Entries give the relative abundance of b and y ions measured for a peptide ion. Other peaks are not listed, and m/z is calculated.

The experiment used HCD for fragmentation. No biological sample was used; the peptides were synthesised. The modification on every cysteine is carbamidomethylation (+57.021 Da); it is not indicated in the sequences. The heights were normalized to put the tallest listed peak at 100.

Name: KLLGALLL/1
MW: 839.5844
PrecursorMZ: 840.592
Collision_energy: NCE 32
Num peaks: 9
242.186 9 b2
245.186 6 y2
355.270 18 b3
412.292 9 b4
483.329 59 b5
596.413 100 b6
599.413 6 y6
709.497 86 b7
712.497 2 y7

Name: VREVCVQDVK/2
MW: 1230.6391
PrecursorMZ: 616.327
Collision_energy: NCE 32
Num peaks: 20
147.113 29 y1
246.181 45 y2
256.177 2 b2
322.663 3 b5++
361.208 7 y3
372.197 2 b6++
385.219 2 b3
436.226 3 b7++
484.288 5 b4
489.267 2 y4
493.740 9 b8++
588.335 2 y5
644.318 12 b5
743.387 14 b6
748.366 3 y6
847.434 2 y7
871.445 8 b7
976.477 4 y8
986.472 100 b8
1085.541 15 b9

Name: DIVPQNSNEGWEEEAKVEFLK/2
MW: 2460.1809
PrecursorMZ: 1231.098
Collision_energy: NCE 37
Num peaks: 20
147.113 25 y1
229.118 100 b2
260.197 25 y2
328.187 7 b3
407.265 29 y3
536.308 32 y4
635.376 22 y5
704.361 3 y11++
763.471 17 y6
834.508 17 y7
854.415 4 y14++
963.551 9 y8
1067.508 8 y18++
1092.594 9 y9
1221.636 14 y10
1407.715 7 y11
1464.737 12 y12
1593.780 5 y13
1794.854 3 y15
1908.897 3 y16

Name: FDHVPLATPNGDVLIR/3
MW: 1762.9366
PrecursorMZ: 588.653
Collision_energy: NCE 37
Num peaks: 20
175.119 26 y1
288.203 10 y2
298.645 2 b5++
355.187 1 b6++
400.162 100 b3
401.287 24 y3
442.253 26 y8++
492.777 2 y9++
499.230 52 b4
500.355 57 y4
596.283 9 b5
615.382 10 y5
672.404 44 y6
709.367 9 b6
780.404 9 b7
786.447 64 y7
881.452 3 b8
883.500 63 y8
984.547 2 y9
1055.584 1 y10

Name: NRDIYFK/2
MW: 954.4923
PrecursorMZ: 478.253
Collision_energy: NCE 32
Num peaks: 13
147.113 52 y1
250.135 1 b4++
271.151 5 b2
294.181 39 y2
331.666 1 b5++
386.178 23 b3
421.232 1 y6++
457.245 7 y3
499.262 46 b4
570.329 4 y4
662.326 100 b5
685.356 3 y5
809.394 41 b6

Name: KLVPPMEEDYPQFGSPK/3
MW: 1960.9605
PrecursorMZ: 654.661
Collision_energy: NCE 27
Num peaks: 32
147.113 2 y1
242.186 3 b2
244.166 18 y2
268.184 3 b5++
331.198 6 y3
341.255 58 b3
380.703 74 y7++
388.219 8 y4
398.225 1 b7++
438.307 10 b4
462.235 10 y8++
520.260 2 b9++
535.287 16 y5
535.360 2 b5
601.792 10 b10++
650.318 2 b11++
663.346 10 y6
666.401 13 b6
760.399 100 y7
762.837 3 y13++
787.882 2 b13++
795.443 9 b7
811.364 53 y14++
859.908 1 b15++
923.462 13 y8
924.486 7 b8
1038.489 12 y9
1039.513 38 b9
1167.532 5 y10
1202.576 14 b10
1296.574 2 y11
1427.688 1 b12